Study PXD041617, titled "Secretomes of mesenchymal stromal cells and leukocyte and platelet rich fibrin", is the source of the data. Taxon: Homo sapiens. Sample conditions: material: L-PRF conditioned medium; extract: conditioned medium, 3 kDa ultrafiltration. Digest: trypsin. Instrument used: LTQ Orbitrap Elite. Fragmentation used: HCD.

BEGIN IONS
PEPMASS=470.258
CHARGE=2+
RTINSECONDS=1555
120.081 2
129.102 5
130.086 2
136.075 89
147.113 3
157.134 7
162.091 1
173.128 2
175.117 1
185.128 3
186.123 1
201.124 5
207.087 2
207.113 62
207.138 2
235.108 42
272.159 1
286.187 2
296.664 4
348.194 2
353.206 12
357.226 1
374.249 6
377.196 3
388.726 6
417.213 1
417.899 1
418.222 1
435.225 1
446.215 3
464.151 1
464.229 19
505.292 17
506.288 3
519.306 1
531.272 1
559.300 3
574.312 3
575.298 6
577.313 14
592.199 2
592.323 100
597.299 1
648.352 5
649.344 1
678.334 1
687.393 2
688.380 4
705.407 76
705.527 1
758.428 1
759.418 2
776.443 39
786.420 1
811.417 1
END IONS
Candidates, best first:
#1 YAISMARK, secure, 99%
Molecular formula: C41H70N12O11S
Theoretical neutral mass: 938.5008 Da
Share of listed intensity explained: 88%
Protein: Plastin-2 (LCP1, P13796)
Location: 585-592
Organism: Homo sapiens
Precursor neutral mass: 938.501 Da
Labelled peaks:
y1-H2O	129.102
y1-NH3	130.086
imm. Y	136.075
y1	147.113
int AI-CO	157.134
int IS-CO	173.128
int AI	185.128
int IS	201.124
a2	207.113
b2	235.108
int AIS	272.159
y2-NH3	286.187
y5 2+	296.664
b3	348.194
y6 2+	353.206
y3-NH3	357.226
y3	374.249
y7 2+	388.726
b4-H2O	417.213
b4	435.225
int SMAR	446.215
y4	505.292
y5-H2O	574.312
y5-NH3	575.298
y5	592.323
y6-H2O	687.393
y6-NH3	688.380
y6	705.407
y7-H2O	758.428
y7-NH3	759.418
y7	776.443